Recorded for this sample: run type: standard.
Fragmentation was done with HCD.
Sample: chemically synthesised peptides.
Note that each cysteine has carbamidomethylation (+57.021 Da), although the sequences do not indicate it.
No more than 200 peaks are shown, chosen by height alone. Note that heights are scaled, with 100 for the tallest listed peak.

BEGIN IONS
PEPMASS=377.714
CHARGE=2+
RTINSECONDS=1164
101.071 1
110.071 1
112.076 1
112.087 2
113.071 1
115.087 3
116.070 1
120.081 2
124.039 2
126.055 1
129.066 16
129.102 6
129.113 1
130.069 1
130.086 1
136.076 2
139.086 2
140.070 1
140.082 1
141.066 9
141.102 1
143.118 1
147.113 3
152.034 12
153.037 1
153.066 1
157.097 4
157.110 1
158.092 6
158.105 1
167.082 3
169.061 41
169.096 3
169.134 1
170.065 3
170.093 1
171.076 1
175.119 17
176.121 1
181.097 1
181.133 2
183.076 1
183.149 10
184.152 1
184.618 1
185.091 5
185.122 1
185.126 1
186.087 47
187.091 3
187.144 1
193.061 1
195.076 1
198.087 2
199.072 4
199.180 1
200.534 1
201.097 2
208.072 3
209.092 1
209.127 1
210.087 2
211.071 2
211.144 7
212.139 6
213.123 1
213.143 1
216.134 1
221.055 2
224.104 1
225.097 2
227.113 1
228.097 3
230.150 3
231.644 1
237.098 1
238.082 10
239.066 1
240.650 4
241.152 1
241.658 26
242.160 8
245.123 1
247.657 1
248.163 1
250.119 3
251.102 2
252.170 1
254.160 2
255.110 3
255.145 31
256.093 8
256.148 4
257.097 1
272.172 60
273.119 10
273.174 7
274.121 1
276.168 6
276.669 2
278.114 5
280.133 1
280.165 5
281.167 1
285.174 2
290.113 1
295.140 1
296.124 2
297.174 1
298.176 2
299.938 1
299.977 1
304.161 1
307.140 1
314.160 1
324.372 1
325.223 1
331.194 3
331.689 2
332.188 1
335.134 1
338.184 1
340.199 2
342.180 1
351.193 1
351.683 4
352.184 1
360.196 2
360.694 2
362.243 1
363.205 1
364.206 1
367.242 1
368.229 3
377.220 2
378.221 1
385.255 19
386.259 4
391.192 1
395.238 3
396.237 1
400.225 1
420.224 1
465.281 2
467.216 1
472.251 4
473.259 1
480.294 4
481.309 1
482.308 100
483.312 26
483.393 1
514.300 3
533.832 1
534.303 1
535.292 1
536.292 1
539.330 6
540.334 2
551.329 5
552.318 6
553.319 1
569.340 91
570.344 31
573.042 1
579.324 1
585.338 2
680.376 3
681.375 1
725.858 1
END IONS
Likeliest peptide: GQSPLPR [very strong]
Mods: none | Molecular formula: C32H55N11O10 | Calculated mass: 753.4133 Da
Assigned peaks:
m/z 101.071: imm. Q
m/z 112.087: imm. R-NH3
m/z 129.113: imm. R
m/z 157.097: internal-SP-CO
m/z 157.110: y1-H2O
m/z 158.092: a2
m/z 167.082: internal-SP-H2O
m/z 169.061: b2-NH3
m/z 170.065: b2-NH3 isotope
m/z 175.119: y1
m/z 176.121: y1 isotope
m/z 183.149: internal-PL-CO
m/z 184.152: internal-PL-CO isotope
m/z 185.091: internal-SP
m/z 186.087: b2
m/z 187.091: b2 isotope
m/z 211.144: internal-PL
m/z 241.658: y4++
m/z 242.160: y4++ isotope
m/z 245.123: a3
m/z 254.160: y2-H2O
m/z 255.110: b3-H2O
m/z 255.145: y2-NH3
m/z 256.093: b3-NH3
m/z 256.148: y2-NH3 isotope
m/z 257.097: b3-NH3 isotope
m/z 272.172: y2
m/z 273.119: b3
m/z 273.174: y2 isotope
m/z 274.121: b3 isotope
m/z 276.168: y5-H2O++
m/z 276.669: y5-H2O++ isotope
m/z 280.165: internal-SPL-H2O
m/z 281.167: internal-SPL-H2O isotope
m/z 285.174: y5++
m/z 298.176: internal-SPL
m/z 340.199: y6-H2O++
m/z 367.242: y3-H2O
m/z 368.229: y3-NH3
m/z 385.255: y3
m/z 386.259: y3 isotope
m/z 465.281: y4-NH3
m/z 482.308: y4
m/z 483.312: y4 isotope
m/z 551.329: y5-H2O
m/z 552.318: y5-NH3
m/z 553.319: y5-NH3 isotope
m/z 569.340: y5
m/z 570.344: y5 isotope
m/z 680.376: y6-NH3
m/z 681.375: y6-NH3 isotope